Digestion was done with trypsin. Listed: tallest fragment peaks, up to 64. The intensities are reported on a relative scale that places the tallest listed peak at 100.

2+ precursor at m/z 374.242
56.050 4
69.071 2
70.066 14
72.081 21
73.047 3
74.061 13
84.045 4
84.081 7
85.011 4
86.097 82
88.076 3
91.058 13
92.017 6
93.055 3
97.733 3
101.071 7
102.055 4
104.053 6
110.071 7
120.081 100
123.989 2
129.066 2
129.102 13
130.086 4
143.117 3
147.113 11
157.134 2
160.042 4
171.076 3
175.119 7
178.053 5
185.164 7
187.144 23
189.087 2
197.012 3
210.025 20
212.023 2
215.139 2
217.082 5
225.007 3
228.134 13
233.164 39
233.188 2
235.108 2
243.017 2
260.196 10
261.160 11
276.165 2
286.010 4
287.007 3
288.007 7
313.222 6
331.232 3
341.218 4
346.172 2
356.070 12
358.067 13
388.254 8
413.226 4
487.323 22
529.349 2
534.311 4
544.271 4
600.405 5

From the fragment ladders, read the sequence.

Taking the precursor at m/z 374.242 with its charge of 2+, we get a neutral mass of 746.469 Da.

y series (read from the C-terminus; start 19.018, water plus a proton):
y1 147.113: +128.095 = K
y2 260.196: +113.083 = L/I
y3 331.232: +71.036 = A
y4 388.254: +57.022 = G
y5 487.323: +99.069 = V
y6 600.405: +113.082 = L/I
Mass difference, last y ion to MH+: 147.07 = F

Sequence matched: FLVGAIK (theoretical mass 746.469 Da). The steps do not tell L from I, so the letters chosen there are not shown by the ladders.

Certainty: secure, 99%
Annotation: y1 = 147.11, y2 = 260.20, y3 = 331.23, y4 = 388.25, y5 = 487.32, y6 = 600.41, b2 = 261.16, y1-H2O = 129.10, y1-NH3 = 130.09, y3-H2O = 313.22, a2 = 233.16, int. GA-CO = 101.07, int. GA = 129.07, int. VGA = 228.13, int. LVGA = 341.22, imm. V = 72.08, imm. K-NH3 = 84.08, imm. L/I = 86.10, imm. F = 120.08